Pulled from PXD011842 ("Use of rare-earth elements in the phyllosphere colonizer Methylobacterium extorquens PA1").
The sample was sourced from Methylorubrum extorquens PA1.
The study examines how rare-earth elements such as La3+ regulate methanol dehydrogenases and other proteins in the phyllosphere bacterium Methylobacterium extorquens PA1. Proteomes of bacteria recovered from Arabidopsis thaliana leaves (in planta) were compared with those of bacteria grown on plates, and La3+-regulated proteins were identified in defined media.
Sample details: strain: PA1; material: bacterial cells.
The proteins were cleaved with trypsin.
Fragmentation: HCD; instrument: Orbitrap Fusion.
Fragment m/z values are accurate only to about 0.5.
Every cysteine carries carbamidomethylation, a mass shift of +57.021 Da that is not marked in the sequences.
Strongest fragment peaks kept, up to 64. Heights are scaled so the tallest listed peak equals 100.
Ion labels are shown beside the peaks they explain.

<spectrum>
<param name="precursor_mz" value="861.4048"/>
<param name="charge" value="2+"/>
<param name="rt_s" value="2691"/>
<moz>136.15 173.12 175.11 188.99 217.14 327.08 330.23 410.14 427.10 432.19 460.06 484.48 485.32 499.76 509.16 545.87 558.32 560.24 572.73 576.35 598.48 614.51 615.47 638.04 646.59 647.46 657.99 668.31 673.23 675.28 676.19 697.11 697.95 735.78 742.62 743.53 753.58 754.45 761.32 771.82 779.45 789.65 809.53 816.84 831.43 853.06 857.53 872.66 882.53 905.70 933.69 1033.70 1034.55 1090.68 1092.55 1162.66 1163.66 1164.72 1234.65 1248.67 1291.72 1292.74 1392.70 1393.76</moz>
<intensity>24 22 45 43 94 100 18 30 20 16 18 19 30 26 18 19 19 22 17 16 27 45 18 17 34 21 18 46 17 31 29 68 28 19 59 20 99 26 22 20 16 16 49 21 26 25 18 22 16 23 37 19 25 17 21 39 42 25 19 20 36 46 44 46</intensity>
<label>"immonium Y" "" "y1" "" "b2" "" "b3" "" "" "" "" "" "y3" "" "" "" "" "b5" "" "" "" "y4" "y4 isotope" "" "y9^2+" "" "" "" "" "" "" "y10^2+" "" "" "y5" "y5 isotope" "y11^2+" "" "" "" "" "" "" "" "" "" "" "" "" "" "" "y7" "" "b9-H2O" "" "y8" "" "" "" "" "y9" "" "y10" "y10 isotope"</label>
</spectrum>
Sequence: SEITEEQYKEFYR
Chance of being right: 99%
Precursor mass error: +0.4 ppm; Matched intensity: 40%; Bonds covered: 9 of 12; From protein: Chaperone protein HtpG (htpG, A9W1H7); Order not fixed by the main ion series: S1-E2, Q7-Y8, F11-Y12